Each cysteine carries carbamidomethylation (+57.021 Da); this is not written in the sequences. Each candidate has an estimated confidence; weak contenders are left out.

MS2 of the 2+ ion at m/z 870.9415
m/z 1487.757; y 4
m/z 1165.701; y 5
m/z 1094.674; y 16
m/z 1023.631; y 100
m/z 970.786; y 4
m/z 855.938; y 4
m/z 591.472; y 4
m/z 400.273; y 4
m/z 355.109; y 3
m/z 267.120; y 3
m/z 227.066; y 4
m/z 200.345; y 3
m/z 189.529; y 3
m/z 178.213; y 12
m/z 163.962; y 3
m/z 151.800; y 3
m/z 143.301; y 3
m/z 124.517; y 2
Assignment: EDEDSAAPATLLQRPK
How sure: 90%
PTMs: none; Formula: C73H121N21O28; Calculated mass: 1739.8690 Da; Bonds covered: 4 of 15; Source protein: ATP-binding cassette sub-family F member 1 (LOC113492531, A0A7E5VC04); Order taken from the database: E1-S5, P8-Q13, R14-K16
Peak identities: 1023.631 [y9], 1094.674 [y10], 1165.701 [y11], 227.066 [b2-H2O], 400.273 [y3]

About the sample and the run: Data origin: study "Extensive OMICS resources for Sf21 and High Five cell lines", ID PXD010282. Species in the dataset: Spodoptera frugiperda and Trichoplusia ni. Peptides were produced with trypsin as the protease. Fragment peaks have been charge-reduced to 1+ wherever their charge could be determined.